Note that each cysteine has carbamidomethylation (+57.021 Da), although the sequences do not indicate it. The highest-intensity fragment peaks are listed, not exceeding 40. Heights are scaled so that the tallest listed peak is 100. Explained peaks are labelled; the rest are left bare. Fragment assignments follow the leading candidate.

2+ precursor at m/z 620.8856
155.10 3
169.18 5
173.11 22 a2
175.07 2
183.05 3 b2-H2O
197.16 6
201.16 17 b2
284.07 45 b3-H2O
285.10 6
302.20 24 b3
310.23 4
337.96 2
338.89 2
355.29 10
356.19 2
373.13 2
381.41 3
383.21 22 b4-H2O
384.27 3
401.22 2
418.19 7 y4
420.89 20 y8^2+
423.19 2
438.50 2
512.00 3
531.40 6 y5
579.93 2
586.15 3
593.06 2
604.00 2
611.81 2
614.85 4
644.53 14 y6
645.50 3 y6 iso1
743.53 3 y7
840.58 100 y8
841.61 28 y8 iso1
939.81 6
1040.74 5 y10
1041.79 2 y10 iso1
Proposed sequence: SLTVPVILGSVR
Estimated confidence: confident
PTMs: none; Molecular formula: C56H101N15O16; Calculated mass: 1239.7551 Da; Precursor mass error: +1.3 ppm; Intensity explained: 80%; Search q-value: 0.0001; Neutral mass: 1239.757 Da; Order not shown by the fragments: S1-L2, G9-R12

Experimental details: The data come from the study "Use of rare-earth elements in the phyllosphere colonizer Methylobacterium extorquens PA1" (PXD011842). The material is from Methylorubrum extorquens PA1. Conditions of this sample: strain: PA1; material: bacterial cells; setting: in planta (Arabidopsis thaliana phyllosphere). The protein sample was treated with trypsin for digestion. Tandem mass spectra were obtained on Orbitrap Fusion by means of HCD fragmentation. Low-resolution MS/MS; allow 0.5 m/z on fragment masses.